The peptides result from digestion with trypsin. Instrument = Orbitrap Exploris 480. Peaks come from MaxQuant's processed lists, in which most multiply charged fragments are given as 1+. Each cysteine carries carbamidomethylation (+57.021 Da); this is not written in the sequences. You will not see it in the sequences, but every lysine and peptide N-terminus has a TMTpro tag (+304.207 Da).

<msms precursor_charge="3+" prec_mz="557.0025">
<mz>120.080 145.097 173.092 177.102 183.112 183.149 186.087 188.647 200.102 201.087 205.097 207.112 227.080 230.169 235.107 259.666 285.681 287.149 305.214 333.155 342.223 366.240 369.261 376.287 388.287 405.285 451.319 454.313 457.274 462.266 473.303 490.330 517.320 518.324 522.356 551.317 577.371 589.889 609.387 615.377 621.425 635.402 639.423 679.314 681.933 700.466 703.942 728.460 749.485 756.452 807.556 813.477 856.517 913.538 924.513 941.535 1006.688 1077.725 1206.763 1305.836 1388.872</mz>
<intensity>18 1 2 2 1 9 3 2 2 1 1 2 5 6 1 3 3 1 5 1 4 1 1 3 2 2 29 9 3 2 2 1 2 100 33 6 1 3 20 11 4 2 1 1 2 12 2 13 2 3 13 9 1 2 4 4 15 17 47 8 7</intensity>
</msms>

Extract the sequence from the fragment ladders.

The precursor is at m/z 557.0025, its charge is 3+, and its neutral mass is 1667.986 Da.

The y ladder begins at 19.018 (water plus a proton) and is read from the C-terminus:
y1 451.319: +432.301 = K(+304.21)
y2 522.356: +71.037 = A
y3 609.387: +87.031 = S
y4 756.452: +147.065 = F
y5 813.477: +57.025 = G
y6 941.535: +128.058 = Q
The whole peptide (MH+) lies 727.46 above the last y ion, matching an open gap

Stepping through the b ions from the N-terminus, beginning from a proton (1.007):
b2 518.324: +517.317 = possibly G + R, or N + V, after taking off the terminal +304.21
b3 615.377: +97.053 = P
b4 728.460: +113.083 = L/I
b5 856.517: +128.057 = Q
b6 913.538: +57.021 = G

So far the sequence reads <gap 517.317>PLQGFSAK, with masses in place of the unread parts. Leu and Ile weigh the same, so both are written L.

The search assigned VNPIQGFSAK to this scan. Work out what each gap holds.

Gap 517.317 -> (tmtpro)-VN (517.318)
The peptide's calculated mass is 1667.986 Da.

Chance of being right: 99%
Fragment ions:
451.319 y1
522.356 y2
609.387 y3
756.452 y4
813.477 y5
941.535 y6
518.324 b2
615.377 b3
728.460 b4
856.517 b5
913.538 b6
924.513 y6-NH3
462.266 y6-H2O^2
376.287 a1
490.330 a2
700.466 a4
177.102 int GF-CO
186.087 int QG
205.097 int GF
207.112 int FS-CO
235.107 int FS
333.155 int QGF
120.080 imm. F
305.214 cleaved tag